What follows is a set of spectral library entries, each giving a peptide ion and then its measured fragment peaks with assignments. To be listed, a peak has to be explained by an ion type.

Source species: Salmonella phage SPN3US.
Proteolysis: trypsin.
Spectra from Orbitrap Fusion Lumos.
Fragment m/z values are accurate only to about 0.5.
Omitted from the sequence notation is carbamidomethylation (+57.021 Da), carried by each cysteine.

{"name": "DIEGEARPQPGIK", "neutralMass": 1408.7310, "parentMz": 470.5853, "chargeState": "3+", "peakList": {"129.22": [9.4, "y1-H2O"], "130.17": [9.9, "y1-NH3"], "147.12": [14.8, "y1"], "201.15": [100.0, "a2"], "211.24": [4.9, "b2-H2O"], "229.13": [9.7, "b2"], "260.18": [5.3, "y2"], "311.30": [7.7, "y6-H2O^2"], "414.27": [15.4, "y4"], "433.74": [10.5, "y8^2"], "526.94": [31.7, "y10^2"], "582.50": [17.2, "y11-H2O^2"], "591.46": [70.5, "y11^2"], "639.39": [10.5, "y6"], "1035.51": [5.7, "y10-NH3"]}}
Probability: 99%

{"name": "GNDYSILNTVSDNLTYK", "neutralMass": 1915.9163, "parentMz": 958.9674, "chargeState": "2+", "peakList": {"129.18": [47.7, "y1-H2O"], "136.15": [87.4, "imm Y"], "147.14": [49.0, "y1"], "287.15": [99.4, "b3"], "310.20": [47.8, "y2"], "411.18": [72.4, "y3"], "638.41": [78.5, "y5"], "840.37": [100.0, "y7"], "939.49": [50.4, "y8"], "961.45": [58.9, "b9-NH3"], "1040.56": [49.6, "y9"], "1154.62": [55.6, "y10"], "1267.69": [41.5, "y11"]}}
Probability: 99%

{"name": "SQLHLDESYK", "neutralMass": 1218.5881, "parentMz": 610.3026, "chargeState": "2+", "peakList": {"110.27": [61.5, "imm H"], "129.19": [100.0, "y1-H2O"], "136.18": [48.4, "imm Y"], "147.24": [60.0, "y1"], "216.21": [87.1, "b2"], "310.26": [23.1, "y2"], "397.26": [30.2, "y3"], "446.33": [49.2, "y7^2"], "466.29": [27.0, "b4"], "502.89": [20.7, "y8^2"], "526.29": [21.9, "y4"], "601.58": [38.2, "precursor-H2O^2"], "641.25": [32.1, "y5"], "754.31": [51.8, "y6"], "891.40": [50.3, "y7"], "1004.47": [26.2, "y8"]}}
Probability: 99%

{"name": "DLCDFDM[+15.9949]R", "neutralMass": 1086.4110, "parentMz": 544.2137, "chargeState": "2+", "peakList": {"175.15": [7.5, "y1"], "201.16": [100.0, "a2"], "229.14": [14.2, "b2"], "322.13": [20.5, "y2"], "389.26": [10.4, "b3"], "430.16": [14.6, "y6^2"], "437.31": [9.6, "y3"], "584.25": [22.4, "y4"], "699.28": [30.5, "y5"], "859.27": [34.2, "y6"]}}
Probability: 99%